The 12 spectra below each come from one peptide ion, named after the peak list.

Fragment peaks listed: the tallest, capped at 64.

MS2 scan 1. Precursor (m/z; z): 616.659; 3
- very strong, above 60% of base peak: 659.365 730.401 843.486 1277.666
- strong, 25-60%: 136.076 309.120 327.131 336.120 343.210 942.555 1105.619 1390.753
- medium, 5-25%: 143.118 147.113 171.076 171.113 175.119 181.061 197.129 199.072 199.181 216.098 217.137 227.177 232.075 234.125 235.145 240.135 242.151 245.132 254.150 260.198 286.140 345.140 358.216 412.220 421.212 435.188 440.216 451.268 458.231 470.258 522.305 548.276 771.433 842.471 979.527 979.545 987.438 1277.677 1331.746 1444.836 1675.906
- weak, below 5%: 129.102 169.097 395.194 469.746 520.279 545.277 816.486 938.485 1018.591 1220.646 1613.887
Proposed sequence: ESQLIGDYVLAHAYLR
Certainty: 99%
Chemical formula: C84H130N22O25
Theoretical neutral mass: 1846.9577 Da
Share of listed intensity explained: 68%
Source protein: AMP nucleosidase (amn, A0ABD0BYE1)
Taxon: Enterobacter cloacae
Measured neutral mass: 1846.955 Da
Interpreted peaks: 136.076 [immonium Y], 143.118 [int IG-CO], 171.113 [int IG], 175.119 [y1], 199.072 [b2-H2O], 199.181 [int LI-CO], 216.098 [int SQ], 227.177 [int LI], 242.151 [int QL], 286.140 [int IGD], 327.131 [b3-H2O], 336.120 [int GDY], 345.140 [b3], 435.188 [int GDYV], 440.216 [b4-H2O], 451.268 [y3], 458.231 [b4], 522.305 [y4], 659.365 [y5], 730.401 [y6], 843.486 [y7], 942.555 [y8], 1105.619 [y9], 1220.646 [y10], 1277.666 [y11], 1390.753 [y12], 1613.887 [y14-H2O]

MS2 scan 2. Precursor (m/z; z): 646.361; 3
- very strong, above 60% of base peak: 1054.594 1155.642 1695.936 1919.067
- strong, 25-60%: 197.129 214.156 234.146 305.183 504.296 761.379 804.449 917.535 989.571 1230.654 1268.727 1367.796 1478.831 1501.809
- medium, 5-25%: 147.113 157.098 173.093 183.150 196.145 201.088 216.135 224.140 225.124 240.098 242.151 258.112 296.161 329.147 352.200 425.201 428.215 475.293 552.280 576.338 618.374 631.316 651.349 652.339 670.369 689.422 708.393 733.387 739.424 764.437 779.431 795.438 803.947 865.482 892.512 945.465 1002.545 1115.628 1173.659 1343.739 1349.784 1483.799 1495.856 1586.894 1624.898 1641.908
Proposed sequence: QLAEQVLTHLDLTGIASK
Certainty: 99%
Chemical formula: C85H145N23O28
Theoretical neutral mass: 1936.0629 Da
Share of listed intensity explained: 68%
Source protein: Arginine--tRNA ligase (argS, A0ABD0BUD5)
Taxon: Enterobacter cloacae
Measured neutral mass: 1936.061 Da
Interpreted peaks: 147.113 [y1], 173.093 [int AE-CO], 201.088 [int AE], 214.156 [a2], 216.135 [y2-H2O], 224.140 [b2-H2O], 225.124 [b2-NH3], 234.146 [y2], 240.098 [int EQ-H2O], 242.151 [b2], 258.112 [int EQ], 296.161 [b3-NH3], 305.183 [y3], 329.147 [int AEQ], 352.200 [int LTH], 425.201 [b4-NH3], 428.215 [int AEQV], 475.293 [y5], 552.280 [b5-H2O], 576.338 [y6], 651.349 [b6-H2O], 652.339 [b6-NH3], 689.422 [y7], 739.424 [y14-H2O(2+)], 764.437 [b7-H2O], 803.947 [y15-H2O(2+)], 804.449 [y8], 865.482 [b8-H2O], 917.535 [y9], 1002.545 [b9-H2O], 1054.594 [y10], 1115.628 [b10-H2O], 1155.642 [y11], 1230.654 [b11-H2O], 1268.727 [y12], 1343.739 [b12-H2O], 1349.784 [y13-H2O], 1367.796 [y13], 1478.831 [y14-NH3], 1495.856 [y14], 1501.809 [b14-H2O], 1624.898 [y15], 1695.936 [y16]

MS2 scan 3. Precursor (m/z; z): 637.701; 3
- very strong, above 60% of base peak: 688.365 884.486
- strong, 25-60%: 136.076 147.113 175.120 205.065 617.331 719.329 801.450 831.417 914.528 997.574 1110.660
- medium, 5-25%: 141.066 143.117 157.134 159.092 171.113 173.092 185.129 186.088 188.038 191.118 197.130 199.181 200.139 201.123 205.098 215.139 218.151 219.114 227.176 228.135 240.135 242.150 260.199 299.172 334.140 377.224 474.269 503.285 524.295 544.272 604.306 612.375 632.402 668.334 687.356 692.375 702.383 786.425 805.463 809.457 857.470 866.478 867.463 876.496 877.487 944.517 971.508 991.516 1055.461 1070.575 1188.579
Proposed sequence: KIQEINTGILIANGADLK
Certainty: 99%
Chemical formula: C84H147N23O27
Theoretical neutral mass: 1910.0837 Da
Share of listed intensity explained: 52%
Source protein: Bifunctional protein GlmU (glmU, A0A7H8UB14)
Taxon: Enterobacter cloacae
Measured neutral mass: 1910.081 Da
Interpreted peaks: 143.117 [int GI-CO], 147.113 [y1], 157.134 [int IA-CO], 171.113 [int GI], 185.129 [int IA], 186.088 [int AN], 199.181 [int IL-CO], 200.139 [int IN-CO], 227.176 [int IL], 228.135 [int IN], 242.150 [int IQ], 260.199 [y2], 299.172 [int IAN], 503.285 [y5], 612.375 [b5], 617.331 [y6], 688.365 [y7], 801.450 [y8], 809.457 [b7-H2O], 866.478 [b8-H2O], 867.463 [b8-NH3], 884.486 [b8], 914.528 [y9], 997.574 [b9], 1110.660 [b10]

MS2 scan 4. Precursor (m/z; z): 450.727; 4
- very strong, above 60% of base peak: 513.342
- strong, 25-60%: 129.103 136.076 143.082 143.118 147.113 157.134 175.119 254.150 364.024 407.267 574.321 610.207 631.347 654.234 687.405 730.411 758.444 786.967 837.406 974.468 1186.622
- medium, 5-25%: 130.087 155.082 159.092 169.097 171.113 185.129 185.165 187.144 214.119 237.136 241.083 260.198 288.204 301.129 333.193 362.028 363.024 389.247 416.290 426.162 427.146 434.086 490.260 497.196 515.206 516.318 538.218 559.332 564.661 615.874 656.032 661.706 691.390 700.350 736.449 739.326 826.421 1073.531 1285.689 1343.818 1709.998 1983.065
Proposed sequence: QEADAVIVHHGYFWK
Certainty: 99%
Chemical formula: C85H118N22O22
Theoretical neutral mass: 1798.8791 Da
Share of listed intensity explained: 29%
Measured neutral mass: 1798.879 Da
Interpreted peaks: 129.103 [y1-H2O], 130.087 [y1-NH3], 136.076 [immonium Y], 147.113 [y1], 159.092 [immonium W], 241.083 [b2-NH3], 333.193 [y2], 426.162 [b4-H2O], 427.146 [b4-NH3], 497.196 [b5-H2O], 515.206 [b5], 700.350 [y5], 826.421 [b8], 837.406 [y6], 974.468 [y7], 1073.531 [y8], 1186.622 [y9], 1285.689 [y10]

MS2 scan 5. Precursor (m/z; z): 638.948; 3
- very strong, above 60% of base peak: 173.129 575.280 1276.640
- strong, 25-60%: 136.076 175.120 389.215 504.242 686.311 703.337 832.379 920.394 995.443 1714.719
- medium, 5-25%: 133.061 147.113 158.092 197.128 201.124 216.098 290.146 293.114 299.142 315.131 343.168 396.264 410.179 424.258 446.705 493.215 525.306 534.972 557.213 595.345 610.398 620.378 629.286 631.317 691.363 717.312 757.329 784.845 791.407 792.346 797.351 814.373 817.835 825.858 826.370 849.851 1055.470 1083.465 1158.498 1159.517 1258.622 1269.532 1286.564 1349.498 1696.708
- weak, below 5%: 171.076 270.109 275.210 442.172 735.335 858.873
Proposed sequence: SLM[Oxidation]GSHQYYEQADVDR
Certainty: 95%
Chemical formula: C80H119N23O30S
Theoretical neutral mass: 1913.8214 Da
Share of listed intensity explained: 68%
Measured neutral mass: 1913.822 Da
Interpreted peaks: 136.076 [immonium Y], 158.092 [y1-NH3], 173.129 [a2], 175.120 [y1], 201.124 [b2], 290.146 [y2], 293.114 [int YE], 315.131 [int QAD], 343.168 [y6-H2O(2+)], 389.215 [y3], 410.179 [int GSHQ], 504.242 [y4], 575.280 [y5], 686.311 [y6-NH3], 703.337 [y6], 757.329 [b7], 814.373 [y7-H2O], 832.379 [y7], 920.394 [b8], 995.443 [y8], 1055.470 [a9], 1083.465 [b9], 1158.498 [y9], 1159.517 [y9 isotope], 1269.532 [y10-NH3], 1286.564 [y10], 1696.708 [y14-H2O], 1714.719 [y14]

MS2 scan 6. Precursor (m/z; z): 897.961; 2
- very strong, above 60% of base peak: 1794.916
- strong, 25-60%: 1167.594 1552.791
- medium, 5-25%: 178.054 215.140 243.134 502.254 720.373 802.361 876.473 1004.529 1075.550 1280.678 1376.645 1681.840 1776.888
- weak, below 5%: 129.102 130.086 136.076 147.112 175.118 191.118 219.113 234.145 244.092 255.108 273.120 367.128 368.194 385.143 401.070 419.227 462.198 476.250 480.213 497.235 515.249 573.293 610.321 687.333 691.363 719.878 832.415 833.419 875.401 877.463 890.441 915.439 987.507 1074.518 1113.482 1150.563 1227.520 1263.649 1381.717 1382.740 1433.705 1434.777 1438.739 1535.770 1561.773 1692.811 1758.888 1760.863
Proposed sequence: LENGTIYQRPFGGQSK
Certainty: 99%
Chemical formula: C79H123N23O25
Theoretical neutral mass: 1793.9060 Da
Share of listed intensity explained: 72%
Measured neutral mass: 1793.907 Da
Interpreted peaks: 129.102 [y1-H2O], 130.086 [y1-NH3], 136.076 [immonium Y], 147.112 [y1], 215.140 [a2], 234.145 [y2], 243.134 [b2], 244.092 [int EN], 255.108 [int NGT-H2O], 273.120 [int NGT], 419.227 [y4], 476.250 [y5], 497.235 [b5-H2O], 515.249 [b5], 610.321 [b6-H2O], 691.363 [y12(2+)], 719.878 [y13(2+)], 720.373 [y7], 832.415 [y15-H2O(2+)], 876.473 [y8], 877.463 [y8 isotope], 987.507 [y9-NH3], 1004.529 [y9], 1075.550 [b9], 1150.563 [y10-NH3], 1167.594 [y10], 1263.649 [y11-NH3], 1280.678 [y11], 1381.717 [y12], 1382.740 [y12 isotope], 1433.705 [b13], 1438.739 [y13], 1535.770 [y14-NH3], 1552.791 [y14], 1561.773 [b14], 1681.840 [y15], 1794.916 [precursor]

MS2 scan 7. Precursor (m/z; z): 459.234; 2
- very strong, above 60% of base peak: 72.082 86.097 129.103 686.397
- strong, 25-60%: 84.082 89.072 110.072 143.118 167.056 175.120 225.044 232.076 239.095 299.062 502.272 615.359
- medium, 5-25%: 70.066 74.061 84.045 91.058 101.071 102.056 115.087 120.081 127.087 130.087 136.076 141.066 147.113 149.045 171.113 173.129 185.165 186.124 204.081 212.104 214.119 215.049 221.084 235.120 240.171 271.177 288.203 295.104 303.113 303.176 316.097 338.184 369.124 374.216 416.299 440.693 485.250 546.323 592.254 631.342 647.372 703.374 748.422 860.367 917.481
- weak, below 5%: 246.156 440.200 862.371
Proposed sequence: AC[Carbamidomethyl]ALQAGAR
Certainty: 99%
Chemical formula: C36H64N14O12S
Theoretical neutral mass: 916.4549 Da
Share of listed intensity explained: 32%
Source protein: EAL domain-containing protein (HWQ14_21860, A0A7H8UJS8)
Taxon: Enterobacter cloacae
Measured neutral mass: 916.453 Da
Interpreted peaks: 84.045 [immonium Q-NH3], 86.097 [immonium L/I], 101.071 [immonium Q], 175.120 [y1], 204.081 [a2], 232.076 [b2], 246.156 [y2], 303.113 [b3], 303.176 [y3], 374.216 [y4], 485.250 [y5-NH3], 502.272 [y5], 615.359 [y6], 686.397 [y7]

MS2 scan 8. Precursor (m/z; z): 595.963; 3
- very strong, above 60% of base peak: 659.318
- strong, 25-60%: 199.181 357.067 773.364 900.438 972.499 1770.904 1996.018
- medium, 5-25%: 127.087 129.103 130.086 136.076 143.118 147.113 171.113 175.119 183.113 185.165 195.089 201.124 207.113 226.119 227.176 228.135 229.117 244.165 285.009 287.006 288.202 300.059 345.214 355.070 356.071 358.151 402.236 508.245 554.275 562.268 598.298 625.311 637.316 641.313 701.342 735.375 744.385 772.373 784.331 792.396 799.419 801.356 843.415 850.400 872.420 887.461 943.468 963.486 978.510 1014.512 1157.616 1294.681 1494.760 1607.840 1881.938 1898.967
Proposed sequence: GHYPVFAAGLNPC[Carbamidomethyl]GPTK
Certainty: 99%
Chemical formula: C81H120N22O22S
Theoretical neutral mass: 1784.8668 Da
Share of listed intensity explained: 48%
Source protein: Putative 4-hydroxy-4-methyl-2-oxoglutarate aldolase (HWQ14_06315, A0A7H8UD24)
Taxon: Enterobacter cloacae
Measured neutral mass: 1784.867 Da
Interpreted peaks: 129.103 [y1-H2O], 130.086 [y1-NH3], 136.076 [immonium Y], 143.118 [int GL-CO], 147.113 [y1], 171.113 [int GL], 195.089 [b2], 228.135 [int LN], 345.214 [y3], 358.151 [b3], 402.236 [y4], 554.275 [b5], 562.268 [y5], 641.313 [y6-H2O], 659.318 [y6], 701.342 [b6], 744.385 [a7], 772.373 [b7], 773.364 [y7], 843.415 [b8], 900.438 [b9], 943.468 [y9], 1014.512 [y10]

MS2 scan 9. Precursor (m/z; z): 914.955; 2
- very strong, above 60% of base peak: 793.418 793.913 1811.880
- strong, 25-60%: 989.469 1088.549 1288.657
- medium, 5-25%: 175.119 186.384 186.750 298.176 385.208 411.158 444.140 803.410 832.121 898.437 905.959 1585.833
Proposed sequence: QDPSLSIVADKQEENR
Certainty: 90%
Chemical formula: C75H125N23O30
Theoretical neutral mass: 1827.8963 Da
Share of listed intensity explained: 75%
Measured neutral mass: 1827.895 Da
Interpreted peaks: 175.119 [y1], 298.176 [int PSL], 385.208 [int PSLS], 411.158 [b4-NH3], 793.418 [y14(2+)], 793.913 [y14(2+) isotope], 803.410 [y6], 905.959 [precursor-H2O(2+)], 989.469 [y8], 1088.549 [y9], 1288.657 [y11], 1585.833 [y14]

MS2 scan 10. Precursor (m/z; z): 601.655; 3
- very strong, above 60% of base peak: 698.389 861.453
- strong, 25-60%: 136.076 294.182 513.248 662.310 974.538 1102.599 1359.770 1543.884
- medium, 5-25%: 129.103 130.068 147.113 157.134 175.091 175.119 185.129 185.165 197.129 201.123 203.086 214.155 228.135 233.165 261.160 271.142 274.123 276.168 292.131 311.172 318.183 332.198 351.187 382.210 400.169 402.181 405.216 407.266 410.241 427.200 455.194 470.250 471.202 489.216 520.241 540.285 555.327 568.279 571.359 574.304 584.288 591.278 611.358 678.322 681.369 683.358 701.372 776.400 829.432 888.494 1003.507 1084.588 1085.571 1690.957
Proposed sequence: MAAGASLVQIYSGFIFK
Certainty: 99%
Chemical formula: C85H131N19O22S
Theoretical neutral mass: 1801.9437 Da
Share of listed intensity explained: 61%
Source protein: Dihydroorotate dehydrogenase (quinone) (pyrD, A0A4Q2E839)
Taxon: Enterobacter cloacae
Measured neutral mass: 1801.943 Da
Interpreted peaks: 129.103 [y1-H2O], 136.076 [immonium Y], 147.113 [y1], 175.091 [a2], 201.123 [int SL], 203.086 [b2], 228.135 [int VQ], 233.165 [int FI-CO], 261.160 [int FI], 271.142 [int AAGA], 274.123 [b3], 276.168 [y2-H2O], 292.131 [int SGF], 294.182 [y2], 318.183 [int GFI], 402.181 [b5], 405.216 [int QIY], 407.266 [y3], 455.194 [int YSGF], 471.202 [b6-H2O], 489.216 [b6], 584.288 [b7-H2O], 611.358 [y5], 681.369 [y6-NH3], 683.358 [b8-H2O], 698.389 [y6], 701.372 [b8], 829.432 [b9], 861.453 [y7], 974.538 [y8], 1084.588 [y9-H2O], 1085.571 [y9-NH3], 1102.599 [y9]

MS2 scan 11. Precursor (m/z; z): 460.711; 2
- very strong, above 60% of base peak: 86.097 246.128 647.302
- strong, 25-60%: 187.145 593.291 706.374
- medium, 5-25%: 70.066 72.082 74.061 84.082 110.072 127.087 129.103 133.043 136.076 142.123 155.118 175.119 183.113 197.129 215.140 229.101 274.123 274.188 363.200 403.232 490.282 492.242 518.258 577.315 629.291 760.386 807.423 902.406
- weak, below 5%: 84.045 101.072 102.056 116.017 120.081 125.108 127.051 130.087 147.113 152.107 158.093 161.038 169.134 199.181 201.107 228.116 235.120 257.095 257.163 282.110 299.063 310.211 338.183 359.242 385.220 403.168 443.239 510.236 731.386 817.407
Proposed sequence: C[Carbamidomethyl]LEDEVR
Certainty: 99%
Chemical formula: C36H61N11O15S
Theoretical neutral mass: 919.4069 Da
Share of listed intensity explained: 50%
Source protein: L-seryl-tRNA(Sec) selenium transferase (selA, A0A7H8UCV8)
Taxon: Enterobacter cloacae
Measured neutral mass: 919.407 Da
Interpreted peaks: 72.082 [immonium V], 84.045 [immonium E-H2O], 86.097 [immonium L/I], 102.056 [immonium E], 133.043 [a1], 158.093 [y1-NH3], 175.119 [y1], 246.128 [a2], 257.163 [y2-NH3], 274.123 [b2], 274.188 [y2], 385.220 [y3-H2O], 403.168 [b3], 403.232 [y3], 518.258 [y4], 629.291 [y5-H2O], 647.302 [y5], 760.386 [y6]

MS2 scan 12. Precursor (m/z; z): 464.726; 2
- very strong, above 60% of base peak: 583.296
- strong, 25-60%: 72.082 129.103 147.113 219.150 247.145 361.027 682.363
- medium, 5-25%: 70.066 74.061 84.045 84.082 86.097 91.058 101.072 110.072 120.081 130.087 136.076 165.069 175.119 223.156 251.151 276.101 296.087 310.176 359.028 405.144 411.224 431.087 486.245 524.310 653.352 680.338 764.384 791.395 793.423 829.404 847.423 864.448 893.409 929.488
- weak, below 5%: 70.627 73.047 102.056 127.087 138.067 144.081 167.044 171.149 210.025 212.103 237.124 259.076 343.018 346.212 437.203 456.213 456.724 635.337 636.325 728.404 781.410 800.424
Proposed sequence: M[Oxidation]QELTYK
Certainty: 99%
Chemical formula: C40H65N9O14S
Theoretical neutral mass: 927.4372 Da
Share of listed intensity explained: 34%
Source protein: Phosphoribosylaminoimidazole-succinocarboxamide synthase (purC, A0ABD0BS70)
Taxon: Enterobacter cloacae
Measured neutral mass: 927.437 Da
Interpreted peaks: 74.061 [immonium T], 84.045 [immonium E-H2O], 84.082 [immonium K-NH3], 86.097 [immonium L/I], 101.072 [immonium Q], 102.056 [immonium E], 129.103 [y1-H2O], 130.087 [y1-NH3], 136.076 [immonium Y], 147.113 [y1], 212.103 [b2-CH4SO], 259.076 [b2-NH3], 276.101 [b2], 310.176 [y2], 405.144 [b3], 411.224 [y3], 456.213 [precursor-NH3(2+)], 524.310 [y4], 635.337 [y5-H2O], 636.325 [y5-NH3], 653.352 [y5], 764.384 [y6-NH3], 781.410 [y6]

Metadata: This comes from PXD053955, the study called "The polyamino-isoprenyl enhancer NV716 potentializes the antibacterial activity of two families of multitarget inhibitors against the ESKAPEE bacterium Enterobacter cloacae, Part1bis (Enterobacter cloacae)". This one is from Enterobacter cloacae. Protease: trypsin. Run on Q Exactive Plus. These are deconvoluted peaks, so an ion of higher charge, the precursor included, can appear at its 1+ m/z.